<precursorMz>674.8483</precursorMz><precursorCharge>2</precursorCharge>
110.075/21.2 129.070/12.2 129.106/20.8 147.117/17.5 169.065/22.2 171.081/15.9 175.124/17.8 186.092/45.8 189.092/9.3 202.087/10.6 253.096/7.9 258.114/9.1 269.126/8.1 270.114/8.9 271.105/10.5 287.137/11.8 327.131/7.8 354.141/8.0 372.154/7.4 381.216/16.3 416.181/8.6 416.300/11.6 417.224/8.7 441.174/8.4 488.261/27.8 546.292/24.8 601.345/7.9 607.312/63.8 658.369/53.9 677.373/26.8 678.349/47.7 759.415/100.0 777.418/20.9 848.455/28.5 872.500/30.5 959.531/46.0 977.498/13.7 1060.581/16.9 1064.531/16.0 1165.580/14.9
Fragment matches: y(3) +NQR 417.224; y(4) +A 488.261; y(5) +I 601.345; y(6) +G 658.369; y(7) +T 759.415; y(8) +I 872.500; y(9) +S 959.531; y(10) +T 1060.581; b(4)-H2O 271.105; b(5)-H2O 372.154
Candidates:
1. GGSSTSITGIANQR, very strong, 99%
Modifications: none | Theoretical neutral mass: 1347.6743 Da | Error: +5.8 ppm | Backbone bonds with an ion: 8 of 13 | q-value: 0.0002 | Taxon: Candida albicans
Probable second peptide in the scan: GQTSEAVAPESFK/2 at m/z 675.83, with b(3) 287.137; y(3) 381.216; y(5) 607.312; y(6) 678.349; y(7) 777.418; y(8) 848.455; y(9) 977.498; y(10) 1064.531; y(11) 1165.580

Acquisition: Origin (species): Candida albicans. Sample conditions: material: isolated mitochondria; extract: FASP trypsin digest. Protease: trypsin. Fragmentation by HCD; spectra measured on LTQ Orbitrap Elite.